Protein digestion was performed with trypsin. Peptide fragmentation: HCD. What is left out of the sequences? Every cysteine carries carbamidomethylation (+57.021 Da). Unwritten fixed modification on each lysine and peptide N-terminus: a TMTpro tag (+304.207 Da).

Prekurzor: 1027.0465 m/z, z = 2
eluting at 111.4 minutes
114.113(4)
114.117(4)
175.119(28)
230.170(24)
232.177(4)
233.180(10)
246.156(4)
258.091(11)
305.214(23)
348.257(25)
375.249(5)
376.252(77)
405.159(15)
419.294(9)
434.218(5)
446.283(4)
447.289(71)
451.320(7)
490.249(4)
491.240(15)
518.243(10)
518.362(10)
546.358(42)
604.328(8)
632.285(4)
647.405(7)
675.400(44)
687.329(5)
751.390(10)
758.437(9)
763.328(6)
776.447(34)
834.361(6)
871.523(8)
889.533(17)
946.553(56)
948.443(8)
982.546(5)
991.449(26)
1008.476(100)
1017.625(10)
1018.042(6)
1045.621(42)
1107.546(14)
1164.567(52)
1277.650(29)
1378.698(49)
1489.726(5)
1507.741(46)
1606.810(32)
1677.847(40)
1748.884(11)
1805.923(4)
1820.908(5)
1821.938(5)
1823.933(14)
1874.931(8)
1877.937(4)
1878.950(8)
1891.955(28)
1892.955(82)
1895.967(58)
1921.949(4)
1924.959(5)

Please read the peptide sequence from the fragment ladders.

The precursor m/z of 1027.0465 at charge 2+ translates to a neutral mass of 2052.078 Da.

Start at 19.018 (water plus a proton) and follow the y series from the C-terminus:
y1 175.119: +156.101 = R
y2 246.156: +71.037 = A
y4 434.218: +188.062 = perhaps G + M, or S + T (order unknown)
y5 491.240: +57.022 = G
y6 604.328: +113.088 = L/I
y7 751.390: +147.062 = F
y9 1008.476: +257.086 = perhaps C(+57.02) + P, or E + Q (order unknown)
y10 1107.546: +99.070 = V
y11 1164.567: +57.021 = G
y12 1277.650: +113.083 = L/I
y13 1378.698: +101.048 = T
y14 1507.741: +129.043 = E
y15 1606.810: +99.069 = V
y16 1677.847: +71.037 = A
Going from the last y ion to the whole peptide (MH+): 375.24 = A with the terminal +304.21

From a start of one proton (1.007), the b ions read from the N-terminal end:
b1 376.252: +375.245 = A with the terminal +304.21
b2 447.289: +71.037 = A
b3 546.358: +99.069 = V
b4 675.400: +129.042 = E
b5 776.447: +101.047 = T
b6 889.533: +113.086 = L/I
b7 946.553: +57.020 = G
b8 1045.621: +99.068 = V

Sequence with mass gaps: AAVETLGV<gap 257.086>FLG<gap 188.062>AR. L is written for L/I.

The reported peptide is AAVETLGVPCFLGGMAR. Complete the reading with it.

257.086 Da is PC[+57.0215], whose residues add up to 257.083.
188.062 Da is GM, whose residues add up to 188.062.
The peptide's calculated mass is 2052.082 Da.

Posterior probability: 0.99
Marked peaks: y(1) (175.12); y(2) (246.16); int PC (258.09); intact tag (305.21); a(1) (348.26); b(1) (376.25); int PCF (405.16); a(2) (419.29); y(4) (434.22); b(2) (447.29); y(5) (491.24); int PCFL (518.24); a(3) (518.36); b(3) (546.36); y(6) (604.33); int PCFLGG (632.29); a(4) (647.41); b(4) (675.40); y(7) (751.39); b(5)-H2O (758.44); b(5) (776.45); b(6)-H2O (871.52); b(6) (889.53); b(7) (946.55); y(9)-NH3 (991.45); y(9) (1008.48); a(8) (1017.63); precursor-H2O^2 (1018.04); b(8) (1045.62); y(10) (1107.55); y(11) (1164.57); y(12) (1277.65); y(13) (1378.70); y(14)-H2O (1489.73); y(14) (1507.74); y(15) (1606.81); y(16) (1677.85)